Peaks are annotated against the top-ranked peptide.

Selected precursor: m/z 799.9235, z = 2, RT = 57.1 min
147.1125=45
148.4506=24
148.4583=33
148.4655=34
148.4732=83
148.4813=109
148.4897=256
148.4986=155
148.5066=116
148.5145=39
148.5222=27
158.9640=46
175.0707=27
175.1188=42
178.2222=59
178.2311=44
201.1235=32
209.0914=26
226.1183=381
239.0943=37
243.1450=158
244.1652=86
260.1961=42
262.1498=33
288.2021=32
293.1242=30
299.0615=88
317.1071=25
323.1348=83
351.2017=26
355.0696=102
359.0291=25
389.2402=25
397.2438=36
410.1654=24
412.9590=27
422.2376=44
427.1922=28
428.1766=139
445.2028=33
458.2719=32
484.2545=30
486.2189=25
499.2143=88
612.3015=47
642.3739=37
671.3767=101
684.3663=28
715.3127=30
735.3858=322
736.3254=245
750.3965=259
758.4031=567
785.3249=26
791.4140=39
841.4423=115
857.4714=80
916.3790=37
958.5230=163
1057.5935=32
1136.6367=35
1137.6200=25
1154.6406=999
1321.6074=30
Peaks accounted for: y1 +K 147.1125; y2 +I 260.1961; y3 +E 389.2402; y7 758.4031; y8 +V 857.4714; y9 +T 958.5230; y10 +V 1057.5935; y11 +P 1154.6406; b3 +DSN 317.1071; b4 +K 445.2028; b8 841.4423; y11-H2O 1136.6367; y11-NH3 1137.6200; b4-H2O 427.1922; b4-NH3 428.1766; a2 175.0707; parent-NH3²⁺ 791.4140; int(PVTV) 397.2438; int(PANSE) 499.2143; int(PANSEI) 612.3015
Candidate sequences:
1) DSNKPVTVPANSEIK (confidence 0.99)
Modified residues: none

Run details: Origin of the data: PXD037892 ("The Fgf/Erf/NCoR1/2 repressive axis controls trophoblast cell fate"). Origin (species): Mus musculus. The study asks how Fgf/Erk signalling inhibition in mouse trophoblast stem cells turns the repressor Erf into a partner of the NCoR1/2 co-repressor complex to drive differentiation. Flag-tagged Erf or Tbl1x was pulled down from nuclear extracts of PD0325901-treated cells and interactors were identified by mass spectrometry. These two runs are Tbl1x-3xFlag pull-downs after PD treatment. The sample: strain: TSGFP trophoblast stem cell line; material: trophoblast stem cells; genotype: Tbl1x-3xFlag overexpression; treatment: PD0325901; dose: 3 µM; extract: anti-FLAG co-immunoprecipitation of nuclear extract, on-bead digest; method: Orbitrap Fusion Lumos. The peptides result from digestion with trypsin. Fragmentation: HCD.